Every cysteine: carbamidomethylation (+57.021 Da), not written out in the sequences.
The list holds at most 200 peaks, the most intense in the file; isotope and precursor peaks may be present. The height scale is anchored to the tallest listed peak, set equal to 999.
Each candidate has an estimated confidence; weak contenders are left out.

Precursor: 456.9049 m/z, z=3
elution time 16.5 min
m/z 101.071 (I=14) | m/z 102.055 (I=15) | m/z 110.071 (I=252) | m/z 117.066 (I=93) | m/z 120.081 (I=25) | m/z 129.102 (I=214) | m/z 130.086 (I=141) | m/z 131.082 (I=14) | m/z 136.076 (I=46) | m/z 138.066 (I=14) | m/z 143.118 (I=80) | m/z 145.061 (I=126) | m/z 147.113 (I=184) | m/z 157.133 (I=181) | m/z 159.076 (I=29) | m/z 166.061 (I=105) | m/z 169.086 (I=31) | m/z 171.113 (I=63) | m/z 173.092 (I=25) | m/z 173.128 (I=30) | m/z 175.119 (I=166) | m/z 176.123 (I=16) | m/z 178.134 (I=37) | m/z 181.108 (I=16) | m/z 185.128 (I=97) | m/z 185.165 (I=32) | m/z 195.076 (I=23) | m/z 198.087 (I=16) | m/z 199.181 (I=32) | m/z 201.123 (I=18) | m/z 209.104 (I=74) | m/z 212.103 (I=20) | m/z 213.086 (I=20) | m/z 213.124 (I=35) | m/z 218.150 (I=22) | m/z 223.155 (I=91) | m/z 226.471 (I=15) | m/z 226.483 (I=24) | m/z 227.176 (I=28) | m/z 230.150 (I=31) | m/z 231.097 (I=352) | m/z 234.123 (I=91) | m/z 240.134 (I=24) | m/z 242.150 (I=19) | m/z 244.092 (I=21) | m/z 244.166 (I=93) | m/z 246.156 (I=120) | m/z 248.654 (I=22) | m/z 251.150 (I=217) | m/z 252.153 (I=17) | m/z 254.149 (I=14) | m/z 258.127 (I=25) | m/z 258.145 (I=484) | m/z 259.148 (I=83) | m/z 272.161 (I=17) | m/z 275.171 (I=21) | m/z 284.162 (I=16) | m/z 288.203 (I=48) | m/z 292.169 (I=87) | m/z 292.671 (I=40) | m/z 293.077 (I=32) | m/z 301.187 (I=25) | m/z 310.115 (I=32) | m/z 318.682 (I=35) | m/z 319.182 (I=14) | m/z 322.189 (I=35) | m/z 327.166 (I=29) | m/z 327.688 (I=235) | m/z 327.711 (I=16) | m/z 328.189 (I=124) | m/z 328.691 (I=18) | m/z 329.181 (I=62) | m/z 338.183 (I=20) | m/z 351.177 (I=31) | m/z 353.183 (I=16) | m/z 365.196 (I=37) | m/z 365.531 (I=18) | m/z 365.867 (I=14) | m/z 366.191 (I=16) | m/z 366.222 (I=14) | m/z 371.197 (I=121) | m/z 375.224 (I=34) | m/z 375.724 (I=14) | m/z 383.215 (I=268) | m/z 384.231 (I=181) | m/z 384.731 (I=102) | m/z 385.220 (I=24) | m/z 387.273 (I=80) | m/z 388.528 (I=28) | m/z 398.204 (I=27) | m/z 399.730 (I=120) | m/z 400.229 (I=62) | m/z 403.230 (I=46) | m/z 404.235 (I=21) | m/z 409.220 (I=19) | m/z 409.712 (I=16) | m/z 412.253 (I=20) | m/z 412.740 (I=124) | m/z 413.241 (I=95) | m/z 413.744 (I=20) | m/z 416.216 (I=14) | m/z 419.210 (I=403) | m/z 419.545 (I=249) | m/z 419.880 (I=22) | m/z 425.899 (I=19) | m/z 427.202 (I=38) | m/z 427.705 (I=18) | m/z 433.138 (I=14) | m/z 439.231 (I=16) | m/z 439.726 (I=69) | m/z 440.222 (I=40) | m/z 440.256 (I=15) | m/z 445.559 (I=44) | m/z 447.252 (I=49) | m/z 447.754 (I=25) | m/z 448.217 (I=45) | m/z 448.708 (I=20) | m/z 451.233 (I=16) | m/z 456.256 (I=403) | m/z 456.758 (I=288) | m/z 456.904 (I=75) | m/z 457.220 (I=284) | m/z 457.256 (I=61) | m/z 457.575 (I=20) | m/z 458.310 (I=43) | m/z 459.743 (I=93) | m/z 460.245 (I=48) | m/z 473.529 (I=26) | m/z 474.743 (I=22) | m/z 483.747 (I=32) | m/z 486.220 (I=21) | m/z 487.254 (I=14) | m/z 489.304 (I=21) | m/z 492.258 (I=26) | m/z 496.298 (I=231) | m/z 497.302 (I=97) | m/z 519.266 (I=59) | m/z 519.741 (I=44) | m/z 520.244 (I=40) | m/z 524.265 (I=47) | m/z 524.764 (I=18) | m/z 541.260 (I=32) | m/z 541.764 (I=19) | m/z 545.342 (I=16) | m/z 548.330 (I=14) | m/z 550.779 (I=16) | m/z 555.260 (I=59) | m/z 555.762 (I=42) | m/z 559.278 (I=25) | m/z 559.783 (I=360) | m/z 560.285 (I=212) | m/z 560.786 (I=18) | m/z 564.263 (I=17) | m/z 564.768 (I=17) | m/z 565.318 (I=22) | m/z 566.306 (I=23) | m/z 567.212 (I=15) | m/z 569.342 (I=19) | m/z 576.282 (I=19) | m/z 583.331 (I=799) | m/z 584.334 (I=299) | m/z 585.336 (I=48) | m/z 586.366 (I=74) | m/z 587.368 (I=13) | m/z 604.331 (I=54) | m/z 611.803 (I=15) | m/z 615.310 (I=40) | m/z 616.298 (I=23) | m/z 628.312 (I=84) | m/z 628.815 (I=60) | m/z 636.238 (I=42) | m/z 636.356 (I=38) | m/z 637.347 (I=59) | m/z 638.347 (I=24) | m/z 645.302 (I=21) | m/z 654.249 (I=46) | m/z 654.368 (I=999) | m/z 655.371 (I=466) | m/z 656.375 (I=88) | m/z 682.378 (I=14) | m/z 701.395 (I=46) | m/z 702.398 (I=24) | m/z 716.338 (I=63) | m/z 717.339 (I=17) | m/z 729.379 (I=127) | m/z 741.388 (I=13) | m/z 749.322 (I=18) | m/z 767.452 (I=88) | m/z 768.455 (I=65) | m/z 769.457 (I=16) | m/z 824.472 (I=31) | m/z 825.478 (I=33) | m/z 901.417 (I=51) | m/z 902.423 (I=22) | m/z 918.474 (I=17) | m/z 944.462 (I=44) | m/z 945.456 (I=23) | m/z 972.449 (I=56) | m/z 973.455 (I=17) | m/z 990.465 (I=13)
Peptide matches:
1. LHAEFRPDQGAK (99%)
PTMs: none
Elemental formula: C60H93N19O18
Calculated mass: 1367.6946 Da
Error: -1.3 ppm
Share of listed intensity explained: 26%
Backbone bonds with an ion: 9 of 11
Precursor neutral mass: 1367.693 Da
Order not shown by the fragments: F5-R6, P7-D8
Annotated peaks: 147.113 is y1 | 218.150 is y2 | 275.171 is y3 | 403.230 is y4 | 615.310 is y6 | 918.474 is y8 | 459.743 is y8++ | 524.265 is y9++ | 559.783 is y10++ | 628.312 is y11++ | 419.210 is y11+++ | 251.150 is b2 | 322.189 is b3 | 451.233 is b4 | 483.747 is b8++ | 576.282 is b10++ | 611.803 is b11++ | 129.102 is y1-H2O | 130.086 is y1-NH3 | 201.123 is y2-NH3 | 258.145 is y3-NH3 | 385.220 is y4-H2O | 550.779 is y10-H2O++ | 474.743 is b8-H2O++ | 223.155 is a2 | 456.904 is precursor+++ | 101.071 is Q immonium | 102.055 is E immonium | 110.071 is H immonium | 120.081 is F immonium | 252.153 is b2 13C | 259.148 is y3-NH3 13C | 404.235 is y4 13C | 419.545 is y11+++ 13C | 419.880 is y11+++ 13C2 | 460.245 is y8++ 13C | 524.764 is y9++ 13C | 560.285 is y10++ 13C | 560.786 is y10++ 13C2 | 628.815 is y11++ 13C
Probably mixed in: SGLASLHAR/2 at m/z 456.26, with 145.061 is b2 | 175.119 is y1 | 246.156 is y2 | 329.181 is b4 | 383.215 is y3 | 416.216 is b5 | 496.298 is y4 | 583.331 is y5 | 654.368 is y6 | 767.452 is y7 | 824.472 is y8

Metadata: The proteins had been digested by trypsin. Instrument used: Orbitrap Exploris 480. Fragmentation used: HCD.